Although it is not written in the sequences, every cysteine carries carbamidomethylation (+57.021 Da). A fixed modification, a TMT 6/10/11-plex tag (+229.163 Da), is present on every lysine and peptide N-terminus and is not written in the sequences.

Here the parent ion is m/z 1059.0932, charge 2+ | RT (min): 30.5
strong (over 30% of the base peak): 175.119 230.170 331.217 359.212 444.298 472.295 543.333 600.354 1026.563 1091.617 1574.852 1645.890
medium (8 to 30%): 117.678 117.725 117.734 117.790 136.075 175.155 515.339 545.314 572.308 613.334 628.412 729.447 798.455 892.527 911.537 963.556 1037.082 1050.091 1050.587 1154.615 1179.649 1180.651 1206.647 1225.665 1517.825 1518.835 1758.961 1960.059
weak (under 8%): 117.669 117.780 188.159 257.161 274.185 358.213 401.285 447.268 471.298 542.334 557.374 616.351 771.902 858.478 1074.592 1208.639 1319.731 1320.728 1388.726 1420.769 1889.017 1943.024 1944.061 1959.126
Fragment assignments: y1 +R = 175.119, y2 +V = 274.185, y4 +GL = 444.298, y5 +L = 557.374, y6 +A = 628.412, y8 +YT = 892.527, y9 +A = 963.556, y10 +Q = 1091.617, y11 +D = 1206.647, y12 +L = 1319.731, y13 +T = 1420.769, y14 +P = 1517.825, y15 +G = 1574.852, y16 +A = 1645.890, y17 +L = 1758.961, b1 +E = 359.212, b2 +L = 472.295, b3 +A = 543.333, b4 +G = 600.354, b6 +PT = 798.455, b7 +L = 911.537, b8 +D = 1026.563, b9 +Q = 1154.615, b10 +A = 1225.665, b11 +Y = 1388.726, y2-NH3 = 257.161, y10-NH3 = 1074.592, b10-NH3 = 1208.639, a1 = 331.217, a3 = 515.339, prec-H2O++ = 1050.091, prec-NH3++ = 1050.587, immonium Y = 136.075, whole tag = 230.170, y12 iso1 = 1320.728, y14 iso1 = 1518.835
Best candidate: ELAGPTLDQAYTALGLVR (99%)
Mods: only the fixed ones
Precursor mass error: -0.6 ppm
Intensity explained: 77%
Protein match: Tryptophan--tRNA ligase (trpS, A0A5P6N9S1)
Measured neutral mass: 2116.172 Da
Stretches of unproven order: G15-L16
Probably co-isolated: TVDAIENCDGYDALLLPGGQINPDILR (3+, m/z 1057.88): y3 = 401.285, b3 = 545.314, b4 = 616.351, b6 = 858.478, y11 = 1179.649

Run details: Source species: Qipengyuania flava. Conditions of this sample: strain: 21-3; genome: CP032228; material: cells; genotype: wild type; medium: 2216E marine broth in artificial seawater. The digesting enzyme was trypsin. Setup: Q Exactive Plus, HCD.